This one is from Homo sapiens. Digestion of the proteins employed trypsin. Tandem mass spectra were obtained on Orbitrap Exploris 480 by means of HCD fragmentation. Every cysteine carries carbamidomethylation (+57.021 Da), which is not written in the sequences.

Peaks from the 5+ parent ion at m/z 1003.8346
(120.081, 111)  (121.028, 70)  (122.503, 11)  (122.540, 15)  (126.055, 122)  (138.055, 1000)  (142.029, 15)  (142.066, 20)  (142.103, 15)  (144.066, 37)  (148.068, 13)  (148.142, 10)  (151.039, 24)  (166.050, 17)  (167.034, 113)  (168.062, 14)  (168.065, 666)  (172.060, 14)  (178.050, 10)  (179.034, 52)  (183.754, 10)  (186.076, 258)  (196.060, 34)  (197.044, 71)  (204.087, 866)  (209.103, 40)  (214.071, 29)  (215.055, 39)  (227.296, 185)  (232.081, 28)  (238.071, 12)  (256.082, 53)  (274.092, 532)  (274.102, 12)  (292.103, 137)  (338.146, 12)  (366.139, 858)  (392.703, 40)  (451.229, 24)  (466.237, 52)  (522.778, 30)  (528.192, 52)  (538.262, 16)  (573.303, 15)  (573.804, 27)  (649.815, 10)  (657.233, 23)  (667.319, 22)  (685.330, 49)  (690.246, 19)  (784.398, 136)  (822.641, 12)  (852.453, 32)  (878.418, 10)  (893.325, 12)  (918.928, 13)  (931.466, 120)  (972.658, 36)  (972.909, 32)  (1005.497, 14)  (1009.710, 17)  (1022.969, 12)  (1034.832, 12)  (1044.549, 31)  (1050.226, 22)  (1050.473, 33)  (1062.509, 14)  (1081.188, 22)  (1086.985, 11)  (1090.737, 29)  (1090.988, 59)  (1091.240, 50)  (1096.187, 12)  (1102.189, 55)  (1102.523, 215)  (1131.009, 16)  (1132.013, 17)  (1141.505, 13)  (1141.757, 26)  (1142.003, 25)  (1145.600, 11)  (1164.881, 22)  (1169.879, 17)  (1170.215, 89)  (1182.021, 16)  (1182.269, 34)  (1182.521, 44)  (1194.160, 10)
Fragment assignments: y11^2 (649.82), b2 +HA (209.10), b3 +E (338.15), b4 +L (451.23), b5 +S (538.26), b6 +F (685.33), b7 +V (784.40), b7^2 (392.70), b8 +F (931.47), b8^2 (466.24), b9 +L (1044.55), b9^2 (522.78), b10 +T (1145.60), b10^2 (573.30), b6-18 (667.32), b20-17^2 (1062.51), HexNAc fragment (138.06), HexNAc fragment (144.07), HexNAc-2H2O (168.07), HexNAc-H2O (186.08), HexNAc (204.09), NeuAc-H2O (274.09), NeuAc (292.10), HexHexNAc (366.14), Hex2HexNAc (528.19), HexHexNAcNeuAc (657.23), Y1^3 (1102.19), Y2^3 (1169.88), int(TDG) (274.10), imm F (120.08)
Peptide call: HAELSFVFLTDGVTGN[Glycan:HexNAc4Hex5NeuAc1]DSLHESAHSM[Oxidation]RK, 0.90
Mods: an N-glycan of composition HexNAc4Hex5NeuAc1 on N16 and oxidation on M26
Chemical formula: C206H324N44O98S
Mass error: -1.5 ppm
Explained intensity: 72%
Source protein: Collagen alpha-2(VI) chain (COL6A2, P12110)
Protein positions: 939-966
Organism: Homo sapiens
Neutral mass: 5014.137 Da